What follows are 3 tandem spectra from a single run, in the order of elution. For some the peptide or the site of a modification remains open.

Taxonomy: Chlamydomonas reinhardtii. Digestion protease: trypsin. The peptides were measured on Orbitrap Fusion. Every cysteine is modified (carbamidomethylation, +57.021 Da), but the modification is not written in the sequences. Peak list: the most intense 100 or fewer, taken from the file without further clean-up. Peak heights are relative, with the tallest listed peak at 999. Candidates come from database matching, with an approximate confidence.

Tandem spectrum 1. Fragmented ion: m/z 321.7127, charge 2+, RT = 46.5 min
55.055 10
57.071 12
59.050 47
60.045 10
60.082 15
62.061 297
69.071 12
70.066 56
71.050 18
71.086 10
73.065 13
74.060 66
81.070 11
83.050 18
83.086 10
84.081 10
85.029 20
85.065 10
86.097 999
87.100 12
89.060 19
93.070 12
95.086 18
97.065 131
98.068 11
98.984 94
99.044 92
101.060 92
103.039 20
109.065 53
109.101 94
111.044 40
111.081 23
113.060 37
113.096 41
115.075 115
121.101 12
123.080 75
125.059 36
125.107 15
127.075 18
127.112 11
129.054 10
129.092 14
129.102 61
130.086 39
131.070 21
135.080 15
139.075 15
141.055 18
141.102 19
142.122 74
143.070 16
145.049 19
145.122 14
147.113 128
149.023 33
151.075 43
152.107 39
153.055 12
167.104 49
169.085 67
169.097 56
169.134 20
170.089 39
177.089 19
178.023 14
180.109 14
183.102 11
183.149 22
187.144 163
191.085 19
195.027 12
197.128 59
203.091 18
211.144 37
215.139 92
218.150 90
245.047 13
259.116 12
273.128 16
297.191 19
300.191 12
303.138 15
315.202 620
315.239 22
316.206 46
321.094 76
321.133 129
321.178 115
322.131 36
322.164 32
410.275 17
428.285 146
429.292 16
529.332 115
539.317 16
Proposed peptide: not identified

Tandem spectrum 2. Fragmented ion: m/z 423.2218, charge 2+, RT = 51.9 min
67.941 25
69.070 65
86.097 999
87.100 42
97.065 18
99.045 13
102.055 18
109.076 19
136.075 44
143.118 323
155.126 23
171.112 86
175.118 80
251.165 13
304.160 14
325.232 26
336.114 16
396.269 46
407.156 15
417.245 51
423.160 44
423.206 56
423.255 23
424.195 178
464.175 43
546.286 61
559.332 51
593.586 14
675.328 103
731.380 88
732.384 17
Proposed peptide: LGEELER, 85%
Matched peaks: 86.097 immonium L/I; 87.100 immonium L/I 13C; 102.055 immonium E; 143.118 a2; 171.112 b2; 175.118 y1; 304.160 y2; 417.245 y3; 546.286 y4; 675.328 y5

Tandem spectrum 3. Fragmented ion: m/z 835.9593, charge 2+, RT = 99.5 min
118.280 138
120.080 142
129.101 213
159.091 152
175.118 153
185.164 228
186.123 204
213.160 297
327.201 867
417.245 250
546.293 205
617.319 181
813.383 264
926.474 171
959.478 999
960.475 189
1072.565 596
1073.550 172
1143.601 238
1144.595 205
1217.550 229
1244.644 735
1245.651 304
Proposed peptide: no reliable match